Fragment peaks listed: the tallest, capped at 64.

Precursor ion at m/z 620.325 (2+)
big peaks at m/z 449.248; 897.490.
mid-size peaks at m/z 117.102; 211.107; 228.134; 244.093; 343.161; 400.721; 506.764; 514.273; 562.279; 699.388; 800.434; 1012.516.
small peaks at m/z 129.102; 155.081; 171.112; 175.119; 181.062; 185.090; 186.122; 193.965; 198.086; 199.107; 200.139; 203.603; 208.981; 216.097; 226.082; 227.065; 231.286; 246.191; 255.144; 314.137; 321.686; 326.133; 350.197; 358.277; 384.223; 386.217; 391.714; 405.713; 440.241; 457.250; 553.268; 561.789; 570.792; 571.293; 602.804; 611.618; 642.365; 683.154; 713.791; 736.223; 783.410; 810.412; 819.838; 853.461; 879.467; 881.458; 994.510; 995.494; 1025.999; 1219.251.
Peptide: VQDPTGKGAGGPR
ID confidence: 99%
Runners-up: nothing close
Calculated mass: 1238.6367 Da
Measured neutral mass: 1238.635 Da
Order not shown by the fragments: G10-P12
Labelled peaks: 175.119 y1, 386.217 y4, 457.250 y5, 514.273 y6, 642.365 y7, 321.686 y7²⁺, 699.388 y8, 350.197 y8²⁺, 800.434 y9, 400.721 y9²⁺, 897.490 y10, 449.248 y10²⁺, 1012.516 y11, 506.764 y11²⁺, 570.792 y12²⁺, 228.134 b2, 343.161 b3, 255.144 y2-NH3, 391.714 y9-H2O²⁺, 440.241 y10-H2O²⁺, 994.510 y11-H2O, 995.494 y11-NH3, 561.789 y12-H2O²⁺, 562.279 y12-NH3²⁺, 211.107 b2-NH3, 326.133 b3-NH3, 200.139 a2, 155.081 internal-GP, 171.112 internal-PT-CO, 186.122 internal-GK, 199.107 internal-PT, 216.097 internal-QD-CO, 244.093 internal-QD, 384.223 internal-PTGK

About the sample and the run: Sample conditions: run type: standard. The fragmentation method was HCD. The sample consists of synthetic peptides.